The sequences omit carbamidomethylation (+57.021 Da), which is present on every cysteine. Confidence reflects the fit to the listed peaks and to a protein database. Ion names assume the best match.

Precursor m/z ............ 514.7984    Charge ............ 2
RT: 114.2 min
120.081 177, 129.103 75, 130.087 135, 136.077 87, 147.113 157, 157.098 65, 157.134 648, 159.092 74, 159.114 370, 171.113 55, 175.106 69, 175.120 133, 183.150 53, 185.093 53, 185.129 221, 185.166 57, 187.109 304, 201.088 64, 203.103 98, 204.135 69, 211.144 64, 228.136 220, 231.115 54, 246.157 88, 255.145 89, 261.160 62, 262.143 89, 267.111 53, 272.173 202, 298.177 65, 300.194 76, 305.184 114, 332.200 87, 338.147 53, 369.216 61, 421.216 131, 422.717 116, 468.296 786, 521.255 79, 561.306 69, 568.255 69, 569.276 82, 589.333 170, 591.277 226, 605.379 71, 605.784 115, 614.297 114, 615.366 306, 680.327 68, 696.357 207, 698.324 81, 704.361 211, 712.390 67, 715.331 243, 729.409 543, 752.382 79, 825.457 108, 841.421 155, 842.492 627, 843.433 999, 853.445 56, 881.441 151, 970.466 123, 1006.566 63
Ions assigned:
- 175.12: y1 +R
- 272.17: y2 +P
- 468.30: y4 +PV
- 615.37: y5 +F
- 729.41: y6 +N
- 842.49: y7 +L
- 187.11: b2 +SV
- 300.19: b3 +L
- 561.31: b5 +NF
- 255.15: y2-NH3
- 159.11: a2
- 120.08: Imm-F
Possible peptides:
1. SVLNFPVPR	very strong, 99%
Mods: none; Calculated mass: 1027.5815 Da; Backbone bonds with an ion: 6 of 8; Protein match: Transmembrane protein 104 homolog (C03A3.2, Q17598); Organism: Caenorhabditis elegans; Stretches of unproven order: S1-V2, P6-V7

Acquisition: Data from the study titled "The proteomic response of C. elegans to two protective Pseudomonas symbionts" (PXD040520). In terms of species, the sample is from Caenorhabditis elegans. The sample: material: whole body; genotype: wild type; treatment: Pseudomonas lurida MYb11; time: 12 h post L4 (young adult); medium: peptone-free medium plates. Proteins were cut into peptides with trypsin. Recorded with HCD fragmentation (instrument: Orbitrap Fusion Lumos).